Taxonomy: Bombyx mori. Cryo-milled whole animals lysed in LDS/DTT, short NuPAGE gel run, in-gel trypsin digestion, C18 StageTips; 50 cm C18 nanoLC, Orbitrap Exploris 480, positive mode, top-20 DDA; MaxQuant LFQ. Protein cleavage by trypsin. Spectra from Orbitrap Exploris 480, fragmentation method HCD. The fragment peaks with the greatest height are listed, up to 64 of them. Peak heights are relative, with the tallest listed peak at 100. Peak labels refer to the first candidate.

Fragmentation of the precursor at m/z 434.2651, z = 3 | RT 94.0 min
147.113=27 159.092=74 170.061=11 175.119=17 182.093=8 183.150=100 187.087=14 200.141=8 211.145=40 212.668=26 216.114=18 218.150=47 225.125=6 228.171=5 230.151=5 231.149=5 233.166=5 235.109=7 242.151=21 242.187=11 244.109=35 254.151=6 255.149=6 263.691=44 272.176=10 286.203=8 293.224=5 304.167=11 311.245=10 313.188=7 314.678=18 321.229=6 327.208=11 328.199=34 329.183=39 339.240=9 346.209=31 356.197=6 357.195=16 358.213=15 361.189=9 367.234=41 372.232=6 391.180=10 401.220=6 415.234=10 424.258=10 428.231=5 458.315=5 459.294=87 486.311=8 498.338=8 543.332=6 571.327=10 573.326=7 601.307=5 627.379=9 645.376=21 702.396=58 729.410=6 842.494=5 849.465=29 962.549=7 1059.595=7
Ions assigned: 147.11: y1 | 159.09: imm W | 183.15: internal PI-CO | 200.14: y2-H2O | 211.15: internal PI | 216.11: internal GW-CO | 218.15: y2 | 230.15: y4(2+) | 242.15: internal LQ | 242.19: b2 | 244.11: internal GW | 311.25: a3 | 313.19: internal LQA | 314.68: y5-NH3(2+) | 321.23: b3-H2O | 328.20: y3-H2O | 329.18: y3-NH3 | 339.24: b3 | 346.21: y3 | 357.20: internal GWL | 358.21: internal PIF | 391.18: internal FGW | 415.23: internal PIFG | 428.23: internal WLQ | 459.29: y4 | 486.31: internal KPIF | 645.38: y5 | 702.40: y6 | 842.49: b7 | 849.47: y7 | 962.55: y8 | 1059.60: y9
Putative peptide: IKPIFGWLQAK, probability 99%
PTMs: none
Molecular formula: C65H101N15O13
Calculated monoisotopic mass: 1299.7703 Da
Precursor error: +2.4 ppm
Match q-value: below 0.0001
Protein match: Trifunctional purine biosynthetic protein adenosine-3 (A0A8R1WJ54)
Residues: 709-719
Observed mass: 1299.773 Da
Order taken from the database: I1-K2